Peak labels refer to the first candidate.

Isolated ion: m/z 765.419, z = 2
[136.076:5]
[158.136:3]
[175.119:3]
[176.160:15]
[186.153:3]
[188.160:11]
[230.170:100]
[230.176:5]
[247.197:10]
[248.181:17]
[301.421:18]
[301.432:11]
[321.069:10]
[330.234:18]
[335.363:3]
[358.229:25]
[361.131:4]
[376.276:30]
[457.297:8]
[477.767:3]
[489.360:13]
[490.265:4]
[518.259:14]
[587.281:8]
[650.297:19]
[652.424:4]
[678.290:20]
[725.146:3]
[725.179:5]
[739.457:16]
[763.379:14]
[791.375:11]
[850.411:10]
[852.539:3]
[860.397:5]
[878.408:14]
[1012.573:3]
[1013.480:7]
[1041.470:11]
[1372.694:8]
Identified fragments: 376.276 y1 +K(+229.16), 489.360 y2 +L, 652.424 y3 +Y, 739.457 y4 +S, 852.539 y5 +I, 1012.573 y6 +C(+57.02), 358.229 b1 +(+229.16)-Q, 518.259 b2 +C(+57.02), 678.290 b3 +C(+57.02), 791.375 b4 +I, 878.408 b5 +S, 1041.470 b6 +Y, 860.397 b5-H2O, 330.234 a1, 490.265 a2, 650.297 a3, 763.379 a4, 850.411 a5, 1013.480 a6, 321.069 int C(+57.02)C(+57.02), 136.076 imm(Y), 230.170 whole tag
Proposed peptide: (+229.16)-QC(+57.02)C(+57.02)ISYLK(+229.16)
P(correct): 99%
Modified residues: a TMT 6/10/11-plex tag on the N-terminus, carbamidomethylation on C2, carbamidomethylation on C3 and a TMT 6/10/11-plex tag on K8
Calculated monoisotopic mass: 1528.8148 Da
Bonds covered: 7 of 7
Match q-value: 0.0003
Protein match: Fibulin-2 (Fbln2, P37889)
Residues: 468-475
Protein's organism: Mus musculus
Order not fixed by the main ion series: none

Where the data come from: Material from Mus musculus was analysed. Digestion was done with trypsin. Acquisition: HCD on Q Exactive HF.